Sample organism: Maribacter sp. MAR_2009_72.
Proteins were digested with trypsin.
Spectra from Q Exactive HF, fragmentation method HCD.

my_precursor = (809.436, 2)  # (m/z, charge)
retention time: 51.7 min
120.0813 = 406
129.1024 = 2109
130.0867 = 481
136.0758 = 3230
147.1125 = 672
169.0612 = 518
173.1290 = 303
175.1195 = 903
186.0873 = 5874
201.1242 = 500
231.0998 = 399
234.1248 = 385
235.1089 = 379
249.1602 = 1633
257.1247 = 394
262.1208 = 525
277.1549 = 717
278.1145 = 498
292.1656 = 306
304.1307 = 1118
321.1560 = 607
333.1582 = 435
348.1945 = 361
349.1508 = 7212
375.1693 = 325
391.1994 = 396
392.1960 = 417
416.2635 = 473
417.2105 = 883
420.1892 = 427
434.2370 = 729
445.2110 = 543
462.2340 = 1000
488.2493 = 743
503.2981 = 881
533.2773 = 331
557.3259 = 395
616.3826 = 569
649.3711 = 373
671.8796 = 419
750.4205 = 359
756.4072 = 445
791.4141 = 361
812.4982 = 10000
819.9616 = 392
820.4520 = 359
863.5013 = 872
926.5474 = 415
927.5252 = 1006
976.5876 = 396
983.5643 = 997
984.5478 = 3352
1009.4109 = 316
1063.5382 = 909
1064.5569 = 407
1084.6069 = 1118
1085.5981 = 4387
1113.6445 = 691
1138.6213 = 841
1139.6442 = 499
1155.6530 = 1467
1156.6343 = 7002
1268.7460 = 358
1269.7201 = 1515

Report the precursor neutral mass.
The value is 1616.857 Da, the product of (m/z − 1.00728) and 2.

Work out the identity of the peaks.
175.1195 (y1 +R), 416.2635 (y4 +GAI), 503.2981 (y5 +S), 616.3826 (y6 +L), 812.4982 (y8 +PV), 927.5252 (y9 +N[Deamidated]), 984.5478 (y10 +G), 1085.5981 (y11 +T), 1156.6343 (y12 +A), 1269.7201 (y13 +I), 186.0873 (b2 +AN), 349.1508 (b3 +Y), 462.2340 (b4 +I), 533.2773 (b5 +A), 1138.6213 (y12-H2O), 169.0612 (b2-NH3), 445.2110 (b4-NH3), 321.1560 (a3), 173.1290 (internal-LS-CO), 201.1242 (internal-LS), 249.1602 (internal-YI-CO), 277.1549 (internal-YI), 278.1145 (internal-NY), 348.1945 (internal-YIA), 391.1994 (internal-NYI), 136.0758 (Imm-Y)

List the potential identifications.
{"ANYIATGN[Deamidated]PVLSGAIR": 0.98}

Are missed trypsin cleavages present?
It has none.